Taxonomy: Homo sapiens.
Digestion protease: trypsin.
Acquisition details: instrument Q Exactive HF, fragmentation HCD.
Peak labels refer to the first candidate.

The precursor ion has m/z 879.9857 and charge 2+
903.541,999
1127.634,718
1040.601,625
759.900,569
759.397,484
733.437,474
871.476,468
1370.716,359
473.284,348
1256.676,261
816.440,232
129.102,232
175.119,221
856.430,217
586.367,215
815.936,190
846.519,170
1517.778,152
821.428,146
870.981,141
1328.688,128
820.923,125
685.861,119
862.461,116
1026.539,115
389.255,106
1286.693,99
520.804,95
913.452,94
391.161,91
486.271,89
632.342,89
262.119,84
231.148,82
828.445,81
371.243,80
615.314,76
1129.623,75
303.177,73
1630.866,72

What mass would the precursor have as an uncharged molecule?
1757.957 Da; that is (m/z − 1.00728) times 2.

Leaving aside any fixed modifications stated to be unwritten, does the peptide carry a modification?
Modifications to report: none.

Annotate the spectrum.
175.119 y1 +R, 303.177 y2 +Q, 473.284 y4 +GL, 586.367 y5 +L, 733.437 y6 +F, 846.519 y7 +I, 903.541 y8 +G, 1040.601 y9 +H, 520.804 y9^2, 1127.634 y10 +S, 1256.676 y11 +E, 1370.716 y12 +N, 685.861 y12^2, 1517.778 y13 +F, 759.397 y13^2, 1630.866 y14 +L, 815.936 y14^2, 389.255 b3 +KLF, 632.342 b5 +NE, 856.430 b7 +SH, 913.452 b8 +G, 1026.539 b9 +I, 1286.693 b11 +FL, 371.243 b3-H2O, 486.271 b4-NH3, 615.314 b5-NH3, 870.981 precursor-H2O^2, 871.476 precursor-NH3^2, 262.119 int. FN, 391.161 int. FNE, 759.900 y13^2 13C, 816.440 y14^2 13C

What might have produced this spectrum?
KLFNESHGIFLGLQR [confident]

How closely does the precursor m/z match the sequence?
The m/z should be 879.9861 in theory, so the error is -0.5 ppm.

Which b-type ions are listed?
b3, b5, b7, b8, b9 and b11.